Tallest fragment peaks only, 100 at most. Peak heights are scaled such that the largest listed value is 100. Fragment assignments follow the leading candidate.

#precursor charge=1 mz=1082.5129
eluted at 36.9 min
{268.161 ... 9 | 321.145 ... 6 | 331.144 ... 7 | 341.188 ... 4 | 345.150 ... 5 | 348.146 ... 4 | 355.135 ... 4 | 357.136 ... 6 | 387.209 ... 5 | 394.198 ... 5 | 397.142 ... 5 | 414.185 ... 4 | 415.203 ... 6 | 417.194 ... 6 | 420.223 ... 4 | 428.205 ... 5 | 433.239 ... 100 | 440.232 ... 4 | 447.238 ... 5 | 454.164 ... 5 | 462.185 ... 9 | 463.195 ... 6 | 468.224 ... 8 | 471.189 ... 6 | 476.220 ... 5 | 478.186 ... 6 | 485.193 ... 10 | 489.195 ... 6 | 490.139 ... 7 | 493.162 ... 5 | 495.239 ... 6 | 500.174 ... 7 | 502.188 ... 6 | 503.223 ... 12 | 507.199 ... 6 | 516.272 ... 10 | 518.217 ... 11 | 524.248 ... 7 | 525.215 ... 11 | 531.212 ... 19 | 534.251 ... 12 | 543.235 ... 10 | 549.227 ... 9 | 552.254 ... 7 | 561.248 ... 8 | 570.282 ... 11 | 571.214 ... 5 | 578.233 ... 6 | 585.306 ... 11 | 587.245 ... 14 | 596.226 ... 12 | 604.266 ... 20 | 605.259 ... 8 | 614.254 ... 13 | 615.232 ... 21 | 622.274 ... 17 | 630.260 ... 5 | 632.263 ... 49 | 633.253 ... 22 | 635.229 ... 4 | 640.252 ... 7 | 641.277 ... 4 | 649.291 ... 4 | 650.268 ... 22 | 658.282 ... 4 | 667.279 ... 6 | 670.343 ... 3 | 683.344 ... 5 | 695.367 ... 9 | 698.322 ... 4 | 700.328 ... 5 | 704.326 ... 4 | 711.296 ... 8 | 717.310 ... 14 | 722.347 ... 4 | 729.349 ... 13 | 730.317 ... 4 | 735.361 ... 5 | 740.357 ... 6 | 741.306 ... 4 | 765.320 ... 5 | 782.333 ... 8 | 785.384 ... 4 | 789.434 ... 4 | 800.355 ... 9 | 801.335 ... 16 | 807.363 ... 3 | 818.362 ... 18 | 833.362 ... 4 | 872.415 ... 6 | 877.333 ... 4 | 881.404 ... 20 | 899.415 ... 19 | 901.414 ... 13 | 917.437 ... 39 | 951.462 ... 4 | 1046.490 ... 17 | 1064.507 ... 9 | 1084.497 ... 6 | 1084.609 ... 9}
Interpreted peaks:
- y(4), 433.239
- y(7), 735.361
- b(3), 348.146
- b(4), 462.185
- b(5), 549.227
- b(6), 650.268
- b(8), 818.362
- b(9), 917.437
- y(5)-H2O, 516.272
- b(5)-H2O, 531.212
- b(6)-H2O, 632.263
- b(6)-NH3, 633.253
- b(7)-NH3, 730.317
- b(8)-H2O, 800.355
- b(8)-NH3, 801.335
- b(9)-H2O, 899.415
- a(6), 622.274
- precursor-H2O, 1064.507
- int(PAV), 268.161
- int(EFNS), 478.186
- b(4) iso1, 463.195
Sequences that fit:
  AEFNSTPAVF, probability 99%
Modifications: none
Formula: C50H71N11O16
Calculated mass: 1081.5080 Da
Matched intensity: 41%
Cleavages seen: 6 of 9
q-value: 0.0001
From protein: Nardilysin (NRDC, O43847)
Species: Homo sapiens
Neutral mass: 1081.506 Da
Residues whose order the peaks leave open: A1-F3, P7-A8

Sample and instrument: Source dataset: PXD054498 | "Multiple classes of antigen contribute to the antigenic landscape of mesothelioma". In terms of species, the sample is from Homo sapiens. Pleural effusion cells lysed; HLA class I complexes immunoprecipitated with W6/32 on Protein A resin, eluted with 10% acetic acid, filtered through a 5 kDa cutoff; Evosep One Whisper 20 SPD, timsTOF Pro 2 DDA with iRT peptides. Sample conditions: material: pleural effusion cells; clinical group: epithelioid malignant pleural mesothelioma; extract: HLA class I peptides (W6/32 immunoprecipitation). Digestion protocol: none (no protease). Data acquired on Bruker Daltonics timsTOF series.